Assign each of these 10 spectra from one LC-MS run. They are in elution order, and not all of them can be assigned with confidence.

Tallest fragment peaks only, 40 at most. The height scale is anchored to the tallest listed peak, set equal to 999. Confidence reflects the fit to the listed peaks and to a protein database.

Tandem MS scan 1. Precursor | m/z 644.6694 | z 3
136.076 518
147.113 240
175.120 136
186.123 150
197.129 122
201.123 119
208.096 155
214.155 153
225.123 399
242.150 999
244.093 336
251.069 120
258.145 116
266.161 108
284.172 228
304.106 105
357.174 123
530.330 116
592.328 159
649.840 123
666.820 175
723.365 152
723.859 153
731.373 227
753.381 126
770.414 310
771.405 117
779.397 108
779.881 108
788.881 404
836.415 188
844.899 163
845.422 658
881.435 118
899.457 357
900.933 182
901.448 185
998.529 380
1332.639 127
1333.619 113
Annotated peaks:
* 147.11 = y1 +K
* 284.17 = y2 +H
* 770.41 = y8
* 899.46 = y9 +E
* 998.53 = y10 +V
* 592.33 = y12++ +GK
* 649.84 = y13++ +N[Deamidated]
* 731.37 = y14++ +Y
* 788.88 = y15++ +D
* 845.42 = y16++ +I
* 242.15 = b2 +LQ
* 266.16 = y2-H2O
* 753.38 = y8-NH3
* 779.88 = y15-H2O++
* 836.42 = y16-H2O++
* 900.93 = y17-NH3++
* 225.12 = b2-NH3
* 214.16 = a2
* 186.12 = GK internal
* 136.08 = Imm-Y
ID: LQIDYN[Deamidated]GKVEGTTGGIHK via the M+1 peak (prob. 90%)
Molecular formula: C84H135N23O29
Precursor neutral mass: 1930.986 Da (M+1 peak)

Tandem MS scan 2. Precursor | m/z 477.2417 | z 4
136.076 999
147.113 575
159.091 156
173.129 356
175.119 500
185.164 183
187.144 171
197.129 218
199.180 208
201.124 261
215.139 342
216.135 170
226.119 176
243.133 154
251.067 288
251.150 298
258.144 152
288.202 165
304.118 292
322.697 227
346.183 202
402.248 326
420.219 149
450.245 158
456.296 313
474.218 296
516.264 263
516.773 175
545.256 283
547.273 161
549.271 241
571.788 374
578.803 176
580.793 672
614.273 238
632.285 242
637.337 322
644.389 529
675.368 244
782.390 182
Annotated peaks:
* 147.11 = y1 +K
* 547.27 = y5
* 675.37 = y6 +K
* 516.26 = y9++ +DQL
* 580.79 = y10++ +E
* 637.34 = y11++ +L
* 258.14 = b2 +KE
* 474.22 = b4 +TD
* 545.26 = b5 +A
* 632.29 = b6 +S
* 450.25 = y8-NH3++
* 571.79 = y10-H2O++
* 614.27 = b6-H2O
ID: KETDASLEDQLKEAAEK via the M+1 peak (prob. 99%)
Molecular formula: C79H133N21O33
Precursor neutral mass: 1904.938 Da (M+1 peak)

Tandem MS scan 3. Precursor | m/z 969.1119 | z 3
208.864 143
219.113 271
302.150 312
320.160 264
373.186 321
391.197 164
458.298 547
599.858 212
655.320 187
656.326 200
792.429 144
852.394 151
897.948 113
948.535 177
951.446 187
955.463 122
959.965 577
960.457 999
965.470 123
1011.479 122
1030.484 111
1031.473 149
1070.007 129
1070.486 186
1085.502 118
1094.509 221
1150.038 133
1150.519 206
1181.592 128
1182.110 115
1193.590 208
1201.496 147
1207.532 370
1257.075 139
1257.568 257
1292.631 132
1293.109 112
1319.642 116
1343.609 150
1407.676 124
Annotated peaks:
* 458.30 = y4
* 792.43 = y7 +NGY
* 897.95 = y16++
* 955.46 = y17++ +D
* 1070.01 = y19++ +TQ
* 1150.04 = y20++ +C[Carbamidomethyl]
* 1207.53 = y21++ +D
* 1257.08 = y22++ +V
* 219.11 = b2 +AF
* 320.16 = b3 +T
* 391.20 = b4 +A
* 302.15 = b3-H2O
* 373.19 = b4-H2O
* 1257.57 = y22++ 13C
ID: AFTAVDC[Carbamidomethyl]TQDSDLC[Carbamidomethyl]DKQGVNGYPTIK via the M+2 peak (prob. 90%)
Molecular formula: C122H191N33O45S2
Precursor neutral mass: 2904.314 Da (M+2 peak)

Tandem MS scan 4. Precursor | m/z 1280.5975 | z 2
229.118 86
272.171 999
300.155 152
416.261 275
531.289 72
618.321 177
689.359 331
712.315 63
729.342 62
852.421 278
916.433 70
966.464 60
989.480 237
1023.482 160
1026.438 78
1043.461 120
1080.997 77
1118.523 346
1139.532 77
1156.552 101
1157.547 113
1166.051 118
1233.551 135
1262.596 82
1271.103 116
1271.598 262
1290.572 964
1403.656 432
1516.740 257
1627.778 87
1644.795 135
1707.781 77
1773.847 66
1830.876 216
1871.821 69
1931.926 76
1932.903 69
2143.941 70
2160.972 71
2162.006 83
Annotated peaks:
* 416.26 = y3 +QIR
* 531.29 = y4 +D
* 618.32 = y5 +S
* 689.36 = y6 +A
* 852.42 = y7 +Y
* 989.48 = y8 +H
* 1118.52 = y9 +E
* 1233.55 = y10 +D
* 1290.57 = y11 +G
* 1403.66 = y12 +I
* 1516.74 = y13 +L
* 1644.80 = y14 +Q
* 1773.85 = y15 +E
* 1830.88 = y16 +G
* 1931.93 = y17 +T
* 966.46 = y17++
* 1023.48 = y18++ +N
* 2160.97 = y19 +D
* 1081.00 = y19++
* 1166.05 = y21++ +AV
* 229.12 = b2 +LD
* 300.16 = b3 +A
* 729.34 = b7
* 1043.46 = b10 +GEQ
* 1156.55 = b11 +L
* 1707.78 = b16
* 2143.94 = b20
* 1627.78 = y14-NH3
* 712.32 = b7-NH3
* 1026.44 = b10-NH3
* 1139.53 = b11-NH3
* 1271.10 = prec-H2O++
* 1271.60 = prec-NH3++
* 1157.55 = b11 13C
ID: LDAVDNTGEQLIGDEHYASDQIR via the M+1 peak (prob. 99%)
Molecular formula: C107H167N31O42
Precursor neutral mass: 2559.180 Da (M+1 peak)

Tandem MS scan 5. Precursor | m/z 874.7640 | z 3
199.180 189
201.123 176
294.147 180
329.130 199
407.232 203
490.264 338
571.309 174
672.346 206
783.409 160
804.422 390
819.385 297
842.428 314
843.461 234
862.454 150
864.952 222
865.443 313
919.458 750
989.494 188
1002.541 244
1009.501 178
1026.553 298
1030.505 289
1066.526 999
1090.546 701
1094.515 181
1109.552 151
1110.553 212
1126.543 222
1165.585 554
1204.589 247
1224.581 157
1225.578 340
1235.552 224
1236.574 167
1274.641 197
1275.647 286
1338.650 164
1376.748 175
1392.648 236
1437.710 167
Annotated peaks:
* 490.26 = y6
* 804.42 = y9 +SNI
* 919.46 = y10 +D
* 1066.53 = y11 +F
* 1165.59 = y12 +V
* 201.12 = y2-NH3
* 329.13 = b3-H2O
* 1437.71 = b13-H2O
* 842.43 = b15-H2O++
ID: VSC[Carbamidomethyl]FYTGKLENGVVFDSNISGAGAK via the M+2 peak (prob. 50%); VSC[Carbamidomethyl]FYTGKLEN[Deamidated]GVVFDSNISGAGAK via the M+1 peak (prob. 10%); none of these (prob. 40%)
The 1 Da shift has two readings: isotope or deamidation.
Precursor neutral mass: 2621.270 Da (M+2 peak)

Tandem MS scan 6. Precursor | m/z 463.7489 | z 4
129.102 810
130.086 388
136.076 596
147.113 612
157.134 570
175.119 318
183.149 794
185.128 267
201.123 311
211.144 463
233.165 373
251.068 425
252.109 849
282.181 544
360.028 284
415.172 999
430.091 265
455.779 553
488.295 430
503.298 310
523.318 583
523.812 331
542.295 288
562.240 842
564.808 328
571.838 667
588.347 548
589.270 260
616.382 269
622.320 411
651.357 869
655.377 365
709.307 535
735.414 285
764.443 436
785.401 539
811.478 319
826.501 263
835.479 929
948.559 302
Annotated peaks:
* 147.11 = y1 +K
* 488.30 = y4 +ANR
* 651.36 = y5 +Y
* 764.44 = y6 +I
* 835.48 = y7 +A
* 948.56 = y8 +L
* 571.84 = y10++ +PP
* 252.11 = b2 +NH
* 415.17 = b3 +Y
* 562.24 = b4 +F
* 709.31 = b5 +F
* 129.10 = y1-H2O
* 130.09 = y1-NH3
* 157.13 = LA-CO internal
* 183.15 = PL-CO internal
* 185.13 = LA internal
* 211.14 = PL internal
* 282.18 = PLA internal
* 655.38 = PPLAIY internal
* 136.08 = Imm-Y
ID: NHYFFPPLAIYANRK via the M+1 peak (prob. 99%)
Molecular formula: C90H127N23O20
Precursor neutral mass: 1850.966 Da (M+1 peak)

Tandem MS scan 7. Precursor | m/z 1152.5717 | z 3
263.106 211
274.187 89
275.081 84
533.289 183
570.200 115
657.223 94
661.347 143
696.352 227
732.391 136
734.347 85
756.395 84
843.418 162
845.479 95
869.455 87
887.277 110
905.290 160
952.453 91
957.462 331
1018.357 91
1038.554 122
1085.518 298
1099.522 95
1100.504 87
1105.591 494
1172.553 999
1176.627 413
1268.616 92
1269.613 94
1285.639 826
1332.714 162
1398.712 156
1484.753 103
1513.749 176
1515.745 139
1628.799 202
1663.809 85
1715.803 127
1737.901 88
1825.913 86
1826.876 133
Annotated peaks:
* 661.35 = y6
* 732.39 = y7 +A
* 845.48 = y8 +L
* 1105.59 = y10 +PY
* 1176.63 = y11 +A
* 1332.71 = y13 +GV
* 1663.81 = y16 +SDE
* 1826.88 = y17 +Y
* 275.08 = b2 +NC[Carbamidomethyl]
* 1515.75 = b14
ID: NC[Carbamidomethyl]SISVVGKDQDLVIYSDEGVAPYLAGIDQTK via the M+1 peak (prob. 90%)
Molecular formula: C150H240N38O53S
Precursor neutral mass: 3454.693 Da (M+1 peak)

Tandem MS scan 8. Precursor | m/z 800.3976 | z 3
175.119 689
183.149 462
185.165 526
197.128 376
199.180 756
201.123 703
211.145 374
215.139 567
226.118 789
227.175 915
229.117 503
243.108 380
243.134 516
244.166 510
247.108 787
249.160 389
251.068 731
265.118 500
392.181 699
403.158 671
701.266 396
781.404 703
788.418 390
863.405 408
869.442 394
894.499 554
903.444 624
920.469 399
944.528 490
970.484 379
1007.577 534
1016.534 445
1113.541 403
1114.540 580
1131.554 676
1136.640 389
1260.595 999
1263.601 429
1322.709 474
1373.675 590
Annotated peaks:
* 781.40 = y6
* 894.50 = y7 +L
* 1007.58 = y8 +I
* 1136.64 = y9 +E
* 1322.71 = y10 +W
* 403.16 = b3-H2O
* 265.12 = a2
ID: EYQQIVDAEWEILYDKLDK via the M+1 peak (prob. 85%); none of these (prob. 15%)
Molecular formula: C110H164N24O36
Precursor neutral mass: 2398.171 Da (M+1 peak)

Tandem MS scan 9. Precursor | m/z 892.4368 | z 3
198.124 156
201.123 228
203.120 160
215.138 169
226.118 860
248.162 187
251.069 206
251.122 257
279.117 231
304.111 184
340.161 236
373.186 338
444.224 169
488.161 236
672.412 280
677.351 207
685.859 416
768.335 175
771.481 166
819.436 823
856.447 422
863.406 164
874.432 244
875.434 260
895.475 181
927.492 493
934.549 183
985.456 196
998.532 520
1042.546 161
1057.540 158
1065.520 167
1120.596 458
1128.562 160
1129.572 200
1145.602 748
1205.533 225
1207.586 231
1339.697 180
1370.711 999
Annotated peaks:
* 248.16 = y2 +TK
* 927.49 = y8
* 998.53 = y9 +A
* 1145.60 = y10 +F
* 1370.71 = y12 +PQ
* 685.86 = y12++
* 279.12 = b2 +FM
* 1205.53 = b11
* 677.35 = y12-NH3++
* 768.34 = b7-H2O
* 251.12 = a2
* 198.12 = PQ-CO internal
* 215.14 = LT internal
* 226.12 = PQ internal
* 373.19 = PQF internal
* 444.22 = PQFA internal
ID: FMAATYTFTNGVPQFAASNFFLTK via the M+1 peak (prob. 80%); FMAATYTFTN[Deamidated]GVPQFAASNFFLTK (prob. 10%)
The 1 Da shift has two readings: isotope or deamidation.
Precursor neutral mass: 2674.289 Da (M+1 peak)

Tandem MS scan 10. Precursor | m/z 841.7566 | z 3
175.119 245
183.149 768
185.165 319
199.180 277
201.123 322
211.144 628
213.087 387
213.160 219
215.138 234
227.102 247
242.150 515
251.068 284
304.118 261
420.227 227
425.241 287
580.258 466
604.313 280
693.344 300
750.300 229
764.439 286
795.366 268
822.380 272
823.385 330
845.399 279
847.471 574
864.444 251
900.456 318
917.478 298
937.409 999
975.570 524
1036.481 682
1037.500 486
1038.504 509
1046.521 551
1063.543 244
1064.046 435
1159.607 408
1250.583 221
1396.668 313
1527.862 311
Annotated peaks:
* 604.31 = y4
* 917.48 = y7 +EAI
* 1046.52 = y8 +E
* 1159.61 = y9 +I
* 1038.50 = b11
* 1250.58 = b13 +PD
* 900.46 = y7-NH3
ID: FKGPAPPGDGNPDIIEEAIYFFK via the M+1 peak (prob. 90%)
Molecular formula: C120H172N26O34
Precursor neutral mass: 2522.248 Da (M+1 peak)

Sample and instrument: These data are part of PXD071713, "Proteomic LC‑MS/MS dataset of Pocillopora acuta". The sample originates from Pocillopora acuta. Sample conditions: material: whole larvae (pool of 10); time: planula larva. The digestion used trypsin. Instrument: Q Exactive HF (fragmentation by HCD).